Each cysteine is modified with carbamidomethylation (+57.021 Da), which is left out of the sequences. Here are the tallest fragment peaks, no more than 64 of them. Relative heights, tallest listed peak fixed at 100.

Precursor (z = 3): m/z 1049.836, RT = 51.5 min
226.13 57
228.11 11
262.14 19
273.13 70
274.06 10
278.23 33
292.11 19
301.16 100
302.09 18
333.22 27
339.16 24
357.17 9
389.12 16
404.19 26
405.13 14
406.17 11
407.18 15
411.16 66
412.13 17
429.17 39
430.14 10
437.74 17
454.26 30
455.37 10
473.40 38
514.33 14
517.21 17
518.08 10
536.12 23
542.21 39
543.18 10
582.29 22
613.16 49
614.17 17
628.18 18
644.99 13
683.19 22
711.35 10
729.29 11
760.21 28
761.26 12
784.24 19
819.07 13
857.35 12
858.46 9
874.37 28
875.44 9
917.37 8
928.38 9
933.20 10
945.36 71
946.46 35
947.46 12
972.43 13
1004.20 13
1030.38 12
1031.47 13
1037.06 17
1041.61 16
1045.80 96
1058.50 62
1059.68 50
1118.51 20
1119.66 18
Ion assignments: 301.16 b2, 1045.80 y17^2+, 945.36 b8, 273.13 a2, 411.16 b3-H2O, 1058.50 b9, 1059.68 b9 iso1, 613.16 b5, 429.17 b3, 542.21 b4, 473.40 b8^2+, 946.46 b8 iso1, 278.23 y2, 760.21 b6, 874.37 b7, 536.12 y4, 683.19 y5, 1118.51 y9, 784.24 y6, 1119.66 y9 iso1, 614.17 b5 iso1, 412.13 b3-H2O iso1, 437.74 b7^2+, 389.12 y3-H2O, 407.18 y3, 819.07 y13^2+, 1004.20 y8 or y25^3+, 761.26 b6 iso1, 857.35 b7-NH3, 933.20 y15^2+, 543.18 b4 iso1, 430.14 b3 iso1, 875.44 b7 iso1, 928.38 b8-NH3
Assignment: HYQIAFNAIPQIDKFQDNGYTFEEMK, firm, 99%
Modified residues: none; Chemical formula: C144H207N35O43S; Theoretical neutral mass: 3146.4808 Da; Intensity explained: 68%; Bonds covered: 16 of 25; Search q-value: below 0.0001; Protein match: Aspartate-semialdehyde dehydrogenase (asd, Q04797); Protein positions: 196-221; Neutral mass: 3146.486 Da

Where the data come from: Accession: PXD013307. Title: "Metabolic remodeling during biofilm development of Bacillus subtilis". Sample organism: Bacillus subtilis subsp. subtilis NCIB 3610 = ATCC 6051 = DSM 10. Sample conditions: strain: NCIB 3610; material: pellicle biofilm cells; time: 32 h. Enzyme used for proteolysis: trypsin. Tandem mass spectra were obtained by HCD. Low-resolution MS/MS; allow 0.5 m/z on fragment masses.